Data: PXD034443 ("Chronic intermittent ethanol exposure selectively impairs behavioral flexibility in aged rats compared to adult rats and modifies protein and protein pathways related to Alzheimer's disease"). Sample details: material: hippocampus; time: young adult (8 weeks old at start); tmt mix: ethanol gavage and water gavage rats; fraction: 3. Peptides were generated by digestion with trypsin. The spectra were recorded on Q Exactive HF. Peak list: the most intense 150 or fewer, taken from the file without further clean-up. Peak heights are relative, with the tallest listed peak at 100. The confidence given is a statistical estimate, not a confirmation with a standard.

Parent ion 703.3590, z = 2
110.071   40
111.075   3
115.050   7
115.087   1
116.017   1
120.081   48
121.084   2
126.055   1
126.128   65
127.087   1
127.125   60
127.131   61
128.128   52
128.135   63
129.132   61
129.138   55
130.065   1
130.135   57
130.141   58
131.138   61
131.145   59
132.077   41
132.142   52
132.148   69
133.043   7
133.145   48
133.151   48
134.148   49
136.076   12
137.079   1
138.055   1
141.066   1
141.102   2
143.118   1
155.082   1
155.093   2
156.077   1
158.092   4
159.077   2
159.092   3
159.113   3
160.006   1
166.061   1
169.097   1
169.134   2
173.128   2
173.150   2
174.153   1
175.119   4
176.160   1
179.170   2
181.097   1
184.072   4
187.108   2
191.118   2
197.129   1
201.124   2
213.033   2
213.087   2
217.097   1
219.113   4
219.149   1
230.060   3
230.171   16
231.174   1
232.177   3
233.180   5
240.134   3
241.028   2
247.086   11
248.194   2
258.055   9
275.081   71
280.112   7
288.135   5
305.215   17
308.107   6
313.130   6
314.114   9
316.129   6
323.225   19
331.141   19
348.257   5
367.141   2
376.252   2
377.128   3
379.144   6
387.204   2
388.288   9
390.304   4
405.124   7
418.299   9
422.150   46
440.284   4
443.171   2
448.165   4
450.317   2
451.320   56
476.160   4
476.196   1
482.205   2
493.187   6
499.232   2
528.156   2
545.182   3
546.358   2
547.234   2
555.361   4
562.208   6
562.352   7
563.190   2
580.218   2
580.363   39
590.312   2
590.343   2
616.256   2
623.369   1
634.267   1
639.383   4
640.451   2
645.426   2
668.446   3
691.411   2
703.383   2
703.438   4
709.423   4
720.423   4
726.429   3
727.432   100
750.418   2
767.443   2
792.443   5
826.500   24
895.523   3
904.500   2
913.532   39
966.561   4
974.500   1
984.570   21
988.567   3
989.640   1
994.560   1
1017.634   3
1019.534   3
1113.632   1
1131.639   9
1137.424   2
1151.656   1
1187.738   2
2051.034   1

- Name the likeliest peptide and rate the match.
  NC[+57.0215]FASVFEK[+304.2071] - very high, 99%

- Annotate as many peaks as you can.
  y3: 727.432
b2: 275.081
reporter ion: 132.148
reporter ion: 126.128
reporter ion: 128.135
reporter ion: 127.131
reporter ion: 129.132
reporter ion: 131.138
reporter ion: 127.125
reporter ion: 131.145
reporter ion: 130.141
reporter ion: 130.135
y1: 451.320
reporter ion: 129.138
reporter ion: 132.142
reporter ion: 128.128
reporter ion: 134.148
reporter ion: 133.151
reporter ion: 133.145
immonium F: 120.081
b3: 422.150
y5: 913.532
y2: 580.363
y4: 826.500
y6: 984.570
cleaved tag: 305.215
a2: 247.086
y7: 1131.639
b2-NH3: 258.055
immonium C(cam): 133.043
b3-NH3: 405.124
C[+57.0215]F-CO internal: 280.112
y2-H2O: 562.352
C[+57.0215]FA internal: 379.144
b4: 493.187
b5-H2O: 562.208
C[+57.0215]F internal: 308.107
y3-H2O: 709.423
y6-H2O: 966.561
FA internal: 219.113
b4-NH3: 476.160
y5-H2O: 895.523
SV-CO internal: 159.113
b5: 580.218
AS internal: 159.077
FA-CO internal: 191.118
immonium F iso1: 121.084
b5-NH3: 563.190
SV internal: 187.108
SV-H2O internal: 169.097
AS-H2O internal: 141.066
y7-H2O: 1113.632

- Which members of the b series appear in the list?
  b2, b3, b4 and b5.

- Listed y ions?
  y1, y2, y3, y4, y5, y6 and y7.

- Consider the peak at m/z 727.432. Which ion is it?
  Identity of m/z 727.432: y3 - the last 3 residues (FEK), charge 1+.